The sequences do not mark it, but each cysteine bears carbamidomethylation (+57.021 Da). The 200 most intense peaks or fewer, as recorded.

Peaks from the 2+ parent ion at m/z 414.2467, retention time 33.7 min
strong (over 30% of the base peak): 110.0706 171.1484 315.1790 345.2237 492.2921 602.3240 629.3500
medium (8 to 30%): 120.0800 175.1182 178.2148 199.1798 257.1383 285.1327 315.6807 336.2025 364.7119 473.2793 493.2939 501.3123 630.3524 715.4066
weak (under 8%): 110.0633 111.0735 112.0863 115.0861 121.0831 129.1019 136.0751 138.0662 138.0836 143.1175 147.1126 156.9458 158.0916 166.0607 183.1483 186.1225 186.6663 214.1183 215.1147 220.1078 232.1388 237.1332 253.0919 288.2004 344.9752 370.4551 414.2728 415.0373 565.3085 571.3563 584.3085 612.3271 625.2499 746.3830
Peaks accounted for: 110.07 [imm(H)], 111.07 [imm(H) 13C], 112.09 [imm(R-NH3)], 120.08 [imm(F)], 158.09 [y1-NH3], 171.15 [a2], 175.12 [y1], 215.11 [y2-NH3], 232.14 [y2], 237.13 [int VH], 257.14 [int HF-CO], 285.13 [int HF], 315.18 [y5^2], 315.68 [y5^2 13C], 336.20 [b3], 345.22 [y3], 364.71 [y6^2], 492.29 [y4], 493.29 [y4 13C], 612.33 [y5-NH3], 629.35 [y5], 630.35 [y5 13C]
Best hit: VVHFLGR (prob. 99%)
Elemental formula: C39H62N12O8 | Precursor error: -3.0 ppm | Intensity explained: 68% | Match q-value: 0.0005 | From protein: Glycogenin-1 (GYG1, P46976) | Position in protein: 210-216 | Taxon: Homo sapiens | Neutral mass: 826.479 Da | Residues the ladder does not order: none

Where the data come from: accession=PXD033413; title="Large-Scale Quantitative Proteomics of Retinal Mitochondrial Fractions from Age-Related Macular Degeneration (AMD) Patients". The sample under study is from Homo sapiens. Sample details: material: retinal pigment epithelium, organelle-enriched fraction; clinical group: early AMD (Minnesota Grading System stage 2). Protease used: trypsin. Acquisition instrument: Orbitrap Fusion Lumos.